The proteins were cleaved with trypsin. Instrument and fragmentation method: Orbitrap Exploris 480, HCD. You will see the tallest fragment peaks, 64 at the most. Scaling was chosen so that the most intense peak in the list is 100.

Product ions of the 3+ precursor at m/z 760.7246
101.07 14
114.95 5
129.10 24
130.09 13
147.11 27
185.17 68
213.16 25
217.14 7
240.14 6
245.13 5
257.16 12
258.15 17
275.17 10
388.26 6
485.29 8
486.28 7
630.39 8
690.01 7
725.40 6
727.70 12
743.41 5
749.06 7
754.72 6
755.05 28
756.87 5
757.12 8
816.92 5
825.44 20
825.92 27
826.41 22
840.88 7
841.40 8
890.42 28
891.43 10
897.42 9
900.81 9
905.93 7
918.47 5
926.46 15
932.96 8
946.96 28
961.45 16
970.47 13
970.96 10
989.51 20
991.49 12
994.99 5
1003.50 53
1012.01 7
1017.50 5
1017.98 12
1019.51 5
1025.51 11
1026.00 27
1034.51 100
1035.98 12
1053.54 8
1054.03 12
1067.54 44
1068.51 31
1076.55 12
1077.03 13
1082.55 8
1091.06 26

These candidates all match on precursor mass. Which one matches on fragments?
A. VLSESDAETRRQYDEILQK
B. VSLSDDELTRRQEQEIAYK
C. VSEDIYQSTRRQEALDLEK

A, which is VLSESDAETRRQYDEILQK. Count the b and y ions that match: 14 for A, 3 for B and 3 for C.

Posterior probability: 0.99
Fragment annotation: 147.11 [y1]; 275.17 [y2]; 388.26 [y3]; 630.39 [y5]; 725.40 [y11 2+]; 825.44 [y13 2+]; 926.46 [y15 2+]; 1034.51 [y17 2+]; 690.01 [y17 3+]; 1091.06 [y18 2+]; 727.70 [y18 3+]; 213.16 [b2]; 890.42 [b15 2+]; 946.96 [b16 2+]; 1003.50 [b17 2+]; 1067.54 [b18 2+]; 129.10 [y1-H2O]; 130.09 [y1-NH3]; 257.16 [y2-H2O]; 258.15 [y2-NH3]; 1019.51 [y8-NH3]; 816.92 [y13-NH3 2+]; 1025.51 [y17-H2O 2+]; 1026.00 [y17-NH3 2+]; 1082.55 [y18-NH3 2+]; 994.99 [b17-NH3 2+]; 185.17 [a2]; 754.72 [p-H2O 3+]; 755.05 [p-NH3 3+]; 101.07 [Imm-Q]